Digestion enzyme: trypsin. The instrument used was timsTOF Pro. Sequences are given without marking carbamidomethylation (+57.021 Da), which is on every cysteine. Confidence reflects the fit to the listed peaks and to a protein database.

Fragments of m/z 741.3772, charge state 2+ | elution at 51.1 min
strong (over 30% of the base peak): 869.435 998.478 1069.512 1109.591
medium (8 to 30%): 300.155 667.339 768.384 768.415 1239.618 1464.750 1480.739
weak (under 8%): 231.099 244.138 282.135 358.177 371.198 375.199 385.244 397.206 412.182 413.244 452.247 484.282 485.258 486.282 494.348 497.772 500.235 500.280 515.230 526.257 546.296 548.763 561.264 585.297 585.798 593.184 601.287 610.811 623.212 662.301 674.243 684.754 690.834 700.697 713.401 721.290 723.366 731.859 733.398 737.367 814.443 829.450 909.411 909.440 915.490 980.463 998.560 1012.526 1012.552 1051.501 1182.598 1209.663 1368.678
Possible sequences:
* LEGLAETTEYTVR [confident, 99%]
Modifications: none; Elemental formula: C64H104N16O24; Monoisotopic mass: 1480.7409 Da; Error: -0.7 ppm; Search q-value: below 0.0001; Observed mass: 1480.740 Da
Annotated peaks:
* 231.099 = internal ET
* 300.155 = b3
* 385.244 = a4
* 413.244 = b4
* 484.282 = b5
* 526.257 = y9-18(2+)
* 667.339 = y5
* 768.384 = y6
* 869.435 = y7
* 980.463 = y8-18
* 998.478 = y8
* 1051.501 = y9-18
* 1069.512 = y9
* 1182.598 = y10
* 1239.618 = y11
* 1368.678 = y12